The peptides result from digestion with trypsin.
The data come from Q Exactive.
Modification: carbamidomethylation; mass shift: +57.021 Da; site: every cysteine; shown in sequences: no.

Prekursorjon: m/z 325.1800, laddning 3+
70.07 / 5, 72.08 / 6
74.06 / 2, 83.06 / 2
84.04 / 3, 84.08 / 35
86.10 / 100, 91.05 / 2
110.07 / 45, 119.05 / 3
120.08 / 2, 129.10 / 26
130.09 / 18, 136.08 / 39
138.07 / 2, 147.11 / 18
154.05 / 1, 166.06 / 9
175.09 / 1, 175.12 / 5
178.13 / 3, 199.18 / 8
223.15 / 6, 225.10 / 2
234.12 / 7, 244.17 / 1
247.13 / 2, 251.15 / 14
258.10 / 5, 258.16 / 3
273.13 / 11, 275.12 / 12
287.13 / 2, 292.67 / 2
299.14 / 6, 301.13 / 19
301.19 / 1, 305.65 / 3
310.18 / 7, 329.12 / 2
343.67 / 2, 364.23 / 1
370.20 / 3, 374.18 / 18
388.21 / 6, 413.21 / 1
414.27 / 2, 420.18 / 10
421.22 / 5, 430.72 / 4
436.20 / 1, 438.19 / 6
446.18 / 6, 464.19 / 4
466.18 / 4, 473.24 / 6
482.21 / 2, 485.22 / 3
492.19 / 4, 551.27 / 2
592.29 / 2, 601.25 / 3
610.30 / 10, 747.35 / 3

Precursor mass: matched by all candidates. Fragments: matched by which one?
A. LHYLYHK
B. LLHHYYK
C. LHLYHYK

Candidate B: LLHHYYK. Matched b and y ions stand at 4 for A, 11 for B and 8 for C.

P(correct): 99%
Assigned peaks:
- immonium L/I, 86.10
- immonium H, 110.07
- immonium Y, 136.08
- immonium K-NH3, 84.08
- y1-H2O, 129.10
- int HY, 301.13
- y1, 147.11
- y5^2, 374.18
- y1-NH3, 130.09
- b4^2, 251.15
- int HH, 275.12
- int HY-CO, 273.13
- y4, 610.30
- a2, 199.18
- y2, 310.18
- int LHH, 388.21
- y3, 473.24
- int HHY, 438.19
- int HYY, 464.19
- y6^2, 430.72
- int HHYY, 601.25
- y5, 747.35
- y4^2, 305.65
- int HH-CO, 247.13
- y1^2, 74.06
- int LHHY, 551.27
- y4-H2O, 592.29
- b3, 364.23